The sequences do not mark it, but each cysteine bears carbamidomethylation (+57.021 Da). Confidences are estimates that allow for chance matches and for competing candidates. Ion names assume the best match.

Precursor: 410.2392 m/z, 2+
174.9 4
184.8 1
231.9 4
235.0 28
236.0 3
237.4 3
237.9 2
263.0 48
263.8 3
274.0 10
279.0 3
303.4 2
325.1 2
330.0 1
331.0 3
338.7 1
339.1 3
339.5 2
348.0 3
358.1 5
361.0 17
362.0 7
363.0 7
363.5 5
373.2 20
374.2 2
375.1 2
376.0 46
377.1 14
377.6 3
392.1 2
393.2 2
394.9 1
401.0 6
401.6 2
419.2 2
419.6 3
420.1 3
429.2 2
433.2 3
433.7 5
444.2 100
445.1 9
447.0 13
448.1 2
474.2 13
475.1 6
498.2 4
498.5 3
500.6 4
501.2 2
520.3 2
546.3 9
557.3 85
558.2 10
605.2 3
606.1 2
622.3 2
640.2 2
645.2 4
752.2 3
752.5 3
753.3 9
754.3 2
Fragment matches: y1 174.9, a2 235.0, b2 263.0, y2 274.0, a3 348.0, b3-H2O 358.1, y3 373.2, y3 iso1 374.2, b3 376.0, b3 iso1 377.1, b4-H2O 429.2, y4 444.2, y4 iso1 445.1, b4 447.0, b4 iso1 448.1, b5 546.3, y5 557.3, y5 iso1 558.2, b6 645.2
Peptide call: DFIAVVR
Assignment confidence: 0.98
Formula: C38H62N10O10; Precursor mass error: -1.5 ppm; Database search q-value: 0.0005; Stretches of unproven order: D1-F2

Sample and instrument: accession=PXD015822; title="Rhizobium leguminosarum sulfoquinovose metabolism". Organism of origin: Rhizobium cf. leguminosarum. The study examines how Rhizobium leguminosarum metabolises sulfoquinovose by comparing whole-cell proteomes of cultures grown with and without sulfoquinovose. Five biological replicates per growth condition were analysed by label-free quantification. Recorded for this sample: material: whole cell lysate; treatment: sulfoquinovose. Proteins were digested with trypsin. MS/MS on LTQ Orbitrap Elite, fragmentation by CID. Low-resolution MS/MS; allow 0.5 m/z on fragment masses.